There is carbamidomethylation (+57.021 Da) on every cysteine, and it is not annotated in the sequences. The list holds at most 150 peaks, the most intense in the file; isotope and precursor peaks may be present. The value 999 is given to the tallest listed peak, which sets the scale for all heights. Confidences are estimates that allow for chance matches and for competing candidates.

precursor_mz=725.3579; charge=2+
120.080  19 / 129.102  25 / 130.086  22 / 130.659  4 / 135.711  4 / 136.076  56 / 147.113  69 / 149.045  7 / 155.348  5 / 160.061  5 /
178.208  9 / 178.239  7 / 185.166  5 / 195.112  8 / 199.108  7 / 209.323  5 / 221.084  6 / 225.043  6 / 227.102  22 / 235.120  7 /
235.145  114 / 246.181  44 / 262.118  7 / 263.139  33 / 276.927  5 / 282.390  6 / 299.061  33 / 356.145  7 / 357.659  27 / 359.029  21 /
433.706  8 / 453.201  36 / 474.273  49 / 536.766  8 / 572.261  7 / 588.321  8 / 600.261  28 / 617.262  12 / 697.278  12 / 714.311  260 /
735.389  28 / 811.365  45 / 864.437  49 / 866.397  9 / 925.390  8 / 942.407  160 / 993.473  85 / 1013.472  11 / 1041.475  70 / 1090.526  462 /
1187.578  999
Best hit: YVPPEEFNPMVK
Estimated probability: 99%
Mods: none; Elemental formula: C68H100N14O19S; Mass error: +0.2 ppm; Explained intensity: 82%; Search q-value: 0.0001; Protein match: Large ribosomal subunit protein uL3m (LOC113493294, A0A7E5VFE7); Residues: 128-139; Species: Trichoplusia ni; Observed mass: 1448.701 Da; Order not shown by the fragments: Y1-V2, P9-M10
Identified fragments:
147.113 → y1
246.181 → y2
474.273 → y4
588.321 → y5
735.389 → y6
864.437 → y7
993.473 → y8
1090.526 → y9
1187.578 → y10
263.139 → b2
129.102 → y1-H2O
130.086 → y1-NH3
536.766 → y9-H2O(2+)
235.145 → a2
195.112 → int(PP)
199.108 → int(PE-CO)
227.102 → int(PE)
262.118 → int(FN)
356.145 → int(PEE)
453.201 → int(PPEE)
617.262 → int(PEEFN)
714.311 → int(PPEEFN)
120.080 → imm. F
136.076 → imm. Y

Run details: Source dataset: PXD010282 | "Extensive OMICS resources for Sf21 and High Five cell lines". Organisms in this study: Spodoptera frugiperda and Trichoplusia ni. The sample: strain: High Five; material: cells; extract: tryptic peptides, high pH reversed-phase prefractionated; method: MaxQuant Andromeda peak list, HCD FTMS. Enzymatic digestion was performed using trypsin. Note that fragments of known charge are reported as if singly charged.